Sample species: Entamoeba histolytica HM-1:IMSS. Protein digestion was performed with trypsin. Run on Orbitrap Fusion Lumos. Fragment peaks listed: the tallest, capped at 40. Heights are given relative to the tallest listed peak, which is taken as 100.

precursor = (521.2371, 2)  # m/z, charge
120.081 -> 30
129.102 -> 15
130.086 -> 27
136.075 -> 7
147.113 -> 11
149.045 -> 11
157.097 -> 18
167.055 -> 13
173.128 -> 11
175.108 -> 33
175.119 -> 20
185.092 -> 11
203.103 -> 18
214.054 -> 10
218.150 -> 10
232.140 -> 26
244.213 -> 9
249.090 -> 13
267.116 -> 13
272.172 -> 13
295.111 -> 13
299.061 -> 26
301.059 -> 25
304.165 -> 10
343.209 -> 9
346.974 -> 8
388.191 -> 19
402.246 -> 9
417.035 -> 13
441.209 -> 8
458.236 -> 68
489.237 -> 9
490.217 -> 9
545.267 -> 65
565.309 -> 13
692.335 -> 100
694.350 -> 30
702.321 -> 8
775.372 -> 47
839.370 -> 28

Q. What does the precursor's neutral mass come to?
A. That works out to 1040.460 Da: (m/z − 1.00728) × 2.

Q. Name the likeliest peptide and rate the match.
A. TTM(+15.99)FSPEGR (firm)

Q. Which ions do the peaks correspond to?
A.
y1: 175.12
y2: 232.14
y4: 458.24
y5: 545.27
y6: 692.34
y7: 839.37
b2: 203.10
y4-NH3: 441.21
y7-CH4SO: 775.37
b2-H2O: 185.09
a2: 175.11
p-CH4SO++: 489.24
int. TM(+15.99): 249.09
int. M(+15.99)F-CO: 267.12
int. M(+15.99)F: 295.11
imm. F: 120.08

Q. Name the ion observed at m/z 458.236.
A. m/z 458.236 corresponds to y4, i.e. the last 4 residues (PEGR), charge 1+.